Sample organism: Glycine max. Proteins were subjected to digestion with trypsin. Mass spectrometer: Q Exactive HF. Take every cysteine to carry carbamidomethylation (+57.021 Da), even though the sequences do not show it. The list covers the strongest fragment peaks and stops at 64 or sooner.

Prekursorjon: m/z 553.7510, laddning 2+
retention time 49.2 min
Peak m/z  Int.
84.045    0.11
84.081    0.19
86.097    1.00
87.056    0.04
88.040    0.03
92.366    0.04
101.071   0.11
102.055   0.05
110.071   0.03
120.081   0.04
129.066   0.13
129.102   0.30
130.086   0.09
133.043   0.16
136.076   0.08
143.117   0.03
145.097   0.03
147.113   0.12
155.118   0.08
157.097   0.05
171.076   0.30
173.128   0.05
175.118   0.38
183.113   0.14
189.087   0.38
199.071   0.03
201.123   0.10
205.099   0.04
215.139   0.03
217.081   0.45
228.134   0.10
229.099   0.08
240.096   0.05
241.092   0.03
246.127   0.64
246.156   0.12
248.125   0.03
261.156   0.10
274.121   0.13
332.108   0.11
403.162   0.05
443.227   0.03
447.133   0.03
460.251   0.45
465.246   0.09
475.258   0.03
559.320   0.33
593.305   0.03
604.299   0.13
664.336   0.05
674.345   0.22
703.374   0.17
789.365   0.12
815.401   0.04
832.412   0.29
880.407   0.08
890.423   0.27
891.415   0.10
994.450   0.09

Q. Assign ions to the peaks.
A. immonium L/I (86.097), immonium D (88.040), internal VG-28 (129.102), internal VG (157.097), y1 (175.118), a2 (189.087), b2-18 (199.071), b2 (217.081), internal DTD (332.108), y4-17 (443.227), internal DTDD (447.133), y4 (460.251), y5 (559.320), y6 (674.345), y7 (789.365), y8 (890.423)

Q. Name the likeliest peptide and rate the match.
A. TDTDDVGLDR (99%)
Likely interfering peptide: INTDAQGFNK (2+, m/z 554.28): y1 (147.113), b2 (228.134), y2 (261.156), y4 (465.246), y5 (593.305), y6 (664.336), y9 (994.450)